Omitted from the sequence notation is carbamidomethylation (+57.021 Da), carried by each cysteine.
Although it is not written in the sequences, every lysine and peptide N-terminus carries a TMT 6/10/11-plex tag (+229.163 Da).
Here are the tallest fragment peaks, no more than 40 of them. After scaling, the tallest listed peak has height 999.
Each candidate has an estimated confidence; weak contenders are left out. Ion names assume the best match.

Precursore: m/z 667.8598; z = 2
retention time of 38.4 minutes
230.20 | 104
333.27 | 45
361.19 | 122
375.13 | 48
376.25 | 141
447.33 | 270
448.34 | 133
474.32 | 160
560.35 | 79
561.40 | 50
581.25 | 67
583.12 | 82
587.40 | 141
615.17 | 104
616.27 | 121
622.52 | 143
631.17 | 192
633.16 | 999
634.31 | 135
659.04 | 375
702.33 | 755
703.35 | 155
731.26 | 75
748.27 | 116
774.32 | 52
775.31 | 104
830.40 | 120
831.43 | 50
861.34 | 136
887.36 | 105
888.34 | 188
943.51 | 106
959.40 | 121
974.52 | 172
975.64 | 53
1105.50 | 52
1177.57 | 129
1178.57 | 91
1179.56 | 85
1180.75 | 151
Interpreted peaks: 633.16 [y5] | 702.33 [b4] | 659.04 [p-H2O++] | 974.52 [y8] | 474.32 [b2] | 703.35 [b4 isotope] | 587.40 [b3] | 861.34 [y7] | 634.31 [y5 isotope] | 361.19 [b1] | 616.27 [y5-NH3] | 830.40 [b5] | 748.27 [y6] | 943.51 [b6] | 731.26 [y6-NH3] | 975.64 [y8 isotope] | 831.43 [b5 isotope] | 375.13 [y3-NH3] | 333.27 [a1]
Top candidate: MLIDQLCGR, very high
Modified residues: only the fixed ones
Chemical formula: C53[13C]4H100N15[15N]O16S2
Error: +0.1 ppm
From protein: Acetyl-CoA carboxylase 1 (ACACA, Q13085)
Neutral mass: 1333.705 Da
Peptide ends: one end was not made by the enzyme
Residues whose order the peaks leave open: C7-R9

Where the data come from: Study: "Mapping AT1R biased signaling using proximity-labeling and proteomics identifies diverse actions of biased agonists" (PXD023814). The origin of the sample is Homo sapiens. Digestion of the proteins employed trypsin. The technique used to fragment the peptides was CID. Fragment tolerance: 0.5 m/z.